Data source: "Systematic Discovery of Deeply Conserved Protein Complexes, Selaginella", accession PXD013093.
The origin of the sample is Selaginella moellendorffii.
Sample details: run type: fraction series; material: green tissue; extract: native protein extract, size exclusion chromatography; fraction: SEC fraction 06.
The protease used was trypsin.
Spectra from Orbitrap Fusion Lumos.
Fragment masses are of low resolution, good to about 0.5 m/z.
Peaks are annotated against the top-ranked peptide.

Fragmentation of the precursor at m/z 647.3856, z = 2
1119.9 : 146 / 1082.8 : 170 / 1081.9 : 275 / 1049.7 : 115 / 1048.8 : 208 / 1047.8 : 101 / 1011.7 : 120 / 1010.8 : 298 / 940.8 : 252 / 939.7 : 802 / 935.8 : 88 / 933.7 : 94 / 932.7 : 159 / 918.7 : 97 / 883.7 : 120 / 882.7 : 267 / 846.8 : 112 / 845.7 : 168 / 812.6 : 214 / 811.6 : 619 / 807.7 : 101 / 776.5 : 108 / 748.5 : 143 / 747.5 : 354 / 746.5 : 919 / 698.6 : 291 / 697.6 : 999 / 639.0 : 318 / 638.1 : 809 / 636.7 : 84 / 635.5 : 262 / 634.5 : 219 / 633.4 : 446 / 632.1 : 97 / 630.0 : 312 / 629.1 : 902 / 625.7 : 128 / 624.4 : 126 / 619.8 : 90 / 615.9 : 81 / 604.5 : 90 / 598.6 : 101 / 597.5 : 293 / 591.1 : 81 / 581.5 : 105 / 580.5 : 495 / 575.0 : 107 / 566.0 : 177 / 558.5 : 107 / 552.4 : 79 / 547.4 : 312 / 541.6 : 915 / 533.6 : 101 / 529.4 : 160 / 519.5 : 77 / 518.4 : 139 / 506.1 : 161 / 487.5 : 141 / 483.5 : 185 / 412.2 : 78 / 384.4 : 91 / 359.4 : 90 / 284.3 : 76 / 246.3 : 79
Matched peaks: {"246.3": "y2 +AR", "359.4": "y3 +I", "487.5": "y4 +Q", "697.6": "y6 +PI", "811.6": "y7 +N", "882.7": "y8 +A", "939.7": "y9 +G", "1010.8": "y10 +A", "506.1": "y10^2", "1081.9": "y11 +A", "541.6": "y11^2", "591.1": "y12^2 +V", "284.3": "b3 +LVA", "483.5": "b6 +AGA", "597.5": "b7 +N", "807.7": "b9 +PI", "935.8": "b10 +Q", "1048.8": "b11 +I", "1119.9": "b12 +A", "580.5": "b7-NH3", "918.7": "b10-NH3", "384.4": "a5", "581.5": "b7-NH3 13C", "598.6": "b7 13C", "698.6": "y6 13C", "812.6": "y7 13C", "883.7": "y8 13C", "940.8": "y9 13C", "1011.7": "y10 13C", "1049.7": "b11 13C", "1082.8": "y11 13C"}
Peptide call: LVAAGANPIQIAR (0.99)
Modifications: none | Explained intensity: 52% | Bond coverage: 11 of 12 | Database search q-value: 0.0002 | Residues whose order the peaks leave open: P8-I9